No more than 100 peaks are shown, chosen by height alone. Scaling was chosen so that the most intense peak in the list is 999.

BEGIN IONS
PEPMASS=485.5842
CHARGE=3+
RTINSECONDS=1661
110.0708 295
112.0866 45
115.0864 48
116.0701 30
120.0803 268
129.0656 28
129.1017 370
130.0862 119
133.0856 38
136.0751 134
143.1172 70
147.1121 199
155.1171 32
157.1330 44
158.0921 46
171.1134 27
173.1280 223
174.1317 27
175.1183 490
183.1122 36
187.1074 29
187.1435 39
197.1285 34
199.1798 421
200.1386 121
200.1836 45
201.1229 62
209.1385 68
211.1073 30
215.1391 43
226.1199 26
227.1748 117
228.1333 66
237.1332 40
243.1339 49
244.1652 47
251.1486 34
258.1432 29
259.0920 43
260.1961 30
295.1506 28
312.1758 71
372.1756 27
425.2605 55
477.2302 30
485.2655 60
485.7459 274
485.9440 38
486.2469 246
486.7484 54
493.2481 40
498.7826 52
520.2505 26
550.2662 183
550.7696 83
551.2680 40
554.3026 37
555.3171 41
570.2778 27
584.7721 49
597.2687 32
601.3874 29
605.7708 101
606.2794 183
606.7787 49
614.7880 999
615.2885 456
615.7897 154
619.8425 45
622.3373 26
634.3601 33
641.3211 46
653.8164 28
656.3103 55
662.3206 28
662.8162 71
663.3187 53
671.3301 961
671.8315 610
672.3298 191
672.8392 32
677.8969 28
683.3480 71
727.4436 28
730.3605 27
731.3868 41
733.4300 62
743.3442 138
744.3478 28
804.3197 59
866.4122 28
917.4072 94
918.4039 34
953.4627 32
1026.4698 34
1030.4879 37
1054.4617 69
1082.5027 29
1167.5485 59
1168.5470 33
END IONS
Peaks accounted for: Imm-H (110.07), Imm-R-NH3 (112.09), y1-NH3 (158.09), y1 (175.12), a2 (199.18), a2 isotope (200.18), internal LE-CO (215.14), b2 (227.17), internal LE (243.13), internal IH (251.15), internal EE (259.09), y2-NH3 (295.15), y2 (312.18), internal LEE (372.18), y3 (425.26), y7-NH3++ (477.23), y8++ (550.27), y8++ isotope (550.77), y8++ 2nd isotope (551.27), y4 (554.30), y9-NH3++ (606.28), y9-NH3++ isotope (606.78), y9++ (614.79), y9++ isotope (615.29), y9++ 2nd isotope (615.79), y10-H2O++ (662.32), y10-NH3++ (662.82), y10-NH3++ isotope (663.32), y10++ (671.33), y10++ isotope (671.83), y10++ 2nd isotope (672.33), y5 (683.35), y7-NH3 (953.46), b8 (1030.49), y8-NH3 (1082.50)
Leading candidate: ILEEMREEIHR, 99%
Calculated mass: 1453.7347 Da; Matched intensity: 58%; Bonds covered: 8 of 10; Protein's organism: Homo sapiens; Observed mass: 1453.731 Da; Residues the ladder does not order: E4-R6

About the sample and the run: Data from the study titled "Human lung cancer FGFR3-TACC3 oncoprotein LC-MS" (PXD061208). Taxon: Homo sapiens. Conditions of this sample: strain: A549; material: cell lysate immunoprecipitate; genotype: FGFR3 overexpression; extract: anti-FLAG immunoprecipitation. Digested with trypsin. Fragmentation was carried out by HCD, with Orbitrap Exploris 480 as the instrument.